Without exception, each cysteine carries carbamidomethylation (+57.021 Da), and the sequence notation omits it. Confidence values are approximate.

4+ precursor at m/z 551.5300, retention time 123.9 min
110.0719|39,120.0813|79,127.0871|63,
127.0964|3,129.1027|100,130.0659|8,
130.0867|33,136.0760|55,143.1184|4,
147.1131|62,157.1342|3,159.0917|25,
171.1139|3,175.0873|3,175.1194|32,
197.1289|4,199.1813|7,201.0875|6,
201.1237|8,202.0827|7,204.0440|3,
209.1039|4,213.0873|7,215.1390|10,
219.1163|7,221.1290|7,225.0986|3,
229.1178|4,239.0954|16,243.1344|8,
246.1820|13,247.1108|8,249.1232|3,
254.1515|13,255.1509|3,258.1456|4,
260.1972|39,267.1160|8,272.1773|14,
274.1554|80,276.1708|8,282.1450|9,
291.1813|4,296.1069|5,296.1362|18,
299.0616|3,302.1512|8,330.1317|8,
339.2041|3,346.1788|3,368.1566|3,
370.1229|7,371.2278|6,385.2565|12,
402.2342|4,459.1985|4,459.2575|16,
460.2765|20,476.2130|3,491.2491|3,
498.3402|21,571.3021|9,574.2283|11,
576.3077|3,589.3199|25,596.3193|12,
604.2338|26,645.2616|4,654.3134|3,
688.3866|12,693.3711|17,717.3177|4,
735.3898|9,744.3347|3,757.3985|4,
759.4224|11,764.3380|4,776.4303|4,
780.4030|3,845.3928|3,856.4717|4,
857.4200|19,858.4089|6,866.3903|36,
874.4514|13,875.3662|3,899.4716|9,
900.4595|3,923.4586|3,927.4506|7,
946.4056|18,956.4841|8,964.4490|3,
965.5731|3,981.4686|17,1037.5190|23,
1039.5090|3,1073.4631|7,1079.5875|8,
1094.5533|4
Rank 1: KKQDLYM(+15.99)WLSNSPHGPSAK
Confidence: high
Close rivals: none
Precursor mass error: +0.8 ppm
Matched intensity: 32%
Observed mass: 2202.091 Da
Order taken from the database: D4-Y6, S10-N11, P16-A18
Peak labels:
- 147.11: y1
- 402.23: y4
- 459.26: y5
- 596.32: y6
- 693.37: y7
- 780.40: y8
- 981.47: y10
- 491.25: y10(2+)
- 1094.55: y11
- 129.10: b2(2+)
- 385.26: b3
- 776.43: b6
- 923.46: b7
- 130.09: y1-17
- 201.12: y2-17
- 221.13: y5-18(2+)
- 964.45: y10-17
- 110.07: imm(H)
- 136.08: imm(Y)
- 159.09: imm(W)

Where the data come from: This sample is of Homo sapiens origin. Experimental condition: strain: HEK293T; material: cells; method: Q Exactive, data-dependent MS/MS. Enzymatic digestion was performed using trypsin. Tandem mass spectra were obtained by HCD.